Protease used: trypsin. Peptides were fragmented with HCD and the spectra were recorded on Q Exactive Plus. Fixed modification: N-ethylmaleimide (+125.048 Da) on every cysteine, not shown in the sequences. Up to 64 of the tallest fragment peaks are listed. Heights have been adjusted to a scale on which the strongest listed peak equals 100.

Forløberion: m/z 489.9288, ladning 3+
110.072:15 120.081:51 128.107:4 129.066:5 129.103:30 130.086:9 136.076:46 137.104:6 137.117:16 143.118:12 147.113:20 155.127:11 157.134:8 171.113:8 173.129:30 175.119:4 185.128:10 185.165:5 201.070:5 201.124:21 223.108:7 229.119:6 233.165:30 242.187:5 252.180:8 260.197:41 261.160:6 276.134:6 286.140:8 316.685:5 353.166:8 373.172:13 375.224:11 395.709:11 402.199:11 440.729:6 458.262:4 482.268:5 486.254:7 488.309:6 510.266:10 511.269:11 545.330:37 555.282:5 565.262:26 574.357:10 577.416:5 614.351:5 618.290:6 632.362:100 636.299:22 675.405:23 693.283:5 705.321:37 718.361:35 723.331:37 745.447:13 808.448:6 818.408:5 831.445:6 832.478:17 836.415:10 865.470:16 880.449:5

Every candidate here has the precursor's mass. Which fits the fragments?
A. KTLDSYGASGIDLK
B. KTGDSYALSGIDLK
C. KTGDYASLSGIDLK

C, sequence KTGDYASLSGIDLK.

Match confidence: 99%
Peak assignments: 147.113 is y1, 260.197 is y2, 375.224 is y3, 488.309 is y4, 545.330 is y5, 632.362 is y6, 316.685 is y6^2+, 745.447 is y7, 832.478 is y8, 402.199 is b4, 565.262 is b5, 636.299 is b6, 723.331 is b7, 836.415 is b8, 129.103 is y1-H2O, 130.086 is y1-NH3, 242.187 is y2-H2O, 614.351 is y6-H2O, 618.290 is b6-H2O, 705.321 is b7-H2O, 353.166 is b7-H2O^2+, 818.408 is b8-H2O, 143.118 is int. GI-CO, 171.113 is int. GI, 173.129 is int. SL-CO, 201.124 is int. SL, 229.119 is int. ID, 286.140 is int. GID, 373.172 is int. SGID, 136.076 is Imm-Y